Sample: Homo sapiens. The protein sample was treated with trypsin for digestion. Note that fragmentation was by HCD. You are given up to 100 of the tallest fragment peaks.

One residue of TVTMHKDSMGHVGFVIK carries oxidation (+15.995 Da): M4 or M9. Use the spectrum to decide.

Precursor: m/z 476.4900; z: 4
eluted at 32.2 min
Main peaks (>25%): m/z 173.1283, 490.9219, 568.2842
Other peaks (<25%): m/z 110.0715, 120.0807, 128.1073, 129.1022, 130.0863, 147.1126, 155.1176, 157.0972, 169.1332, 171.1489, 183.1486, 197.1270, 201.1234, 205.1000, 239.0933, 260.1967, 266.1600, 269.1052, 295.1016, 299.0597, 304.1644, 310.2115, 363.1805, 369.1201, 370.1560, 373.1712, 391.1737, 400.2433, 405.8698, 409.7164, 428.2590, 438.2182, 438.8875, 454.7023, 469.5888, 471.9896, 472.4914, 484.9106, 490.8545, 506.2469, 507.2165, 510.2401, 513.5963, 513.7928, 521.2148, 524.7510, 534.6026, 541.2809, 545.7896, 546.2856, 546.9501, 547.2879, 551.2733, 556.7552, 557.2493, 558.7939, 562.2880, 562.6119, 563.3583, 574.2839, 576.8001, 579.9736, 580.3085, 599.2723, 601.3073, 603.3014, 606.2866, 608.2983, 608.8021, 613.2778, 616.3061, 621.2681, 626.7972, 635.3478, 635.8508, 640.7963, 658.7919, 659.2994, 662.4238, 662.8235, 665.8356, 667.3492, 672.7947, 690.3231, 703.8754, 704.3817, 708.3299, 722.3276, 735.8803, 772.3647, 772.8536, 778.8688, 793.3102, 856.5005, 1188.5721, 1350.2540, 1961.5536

Assigned site M9: TVTMHKDSM[Oxidation]GHVGFVIK. Compatible with y13+++ at 490.9219, y12++ at 667.3492 and y13++ at 735.8803: M9. Not compatible: M4.

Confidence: 0.90
Peak identities: 110.0715 imm. H | 120.0807 imm. F | 129.1022 y1-H2O+ | 130.0863 y1-NH3+ | 147.1126 y1+ | 157.0972 internal-VG | 173.1283 a2+ | 201.1234 b2+ | 260.1967 y2+ | 266.1600 internal-HK | 269.1052 internal-MH | 304.1644 internal-VGF | 370.1560 internal-TMH | 400.2433 y7++ | 471.9896 precursor-H2O++++ | 490.9219 y13+++ | 513.7928 y10-CH4SO++ | 534.6026 y14+++ | 545.7896 y10++ | 563.3583 y5+ | 568.2842 y15+++ | 601.3073 y16+++ | 603.3014 y11++ | 621.2681 b11++ | 635.3478 y12-CH4SO++ | 635.8508 y12-CH4SO++ isotope | 662.4238 y6+ | 667.3492 y12++ | 703.8754 y13-CH4SO++ | 704.3817 y13-CH4SO++ isotope | 735.8803 y13++ | 772.8536 b14++ | 856.5005 y8+ | 1188.5721 y11-NH3+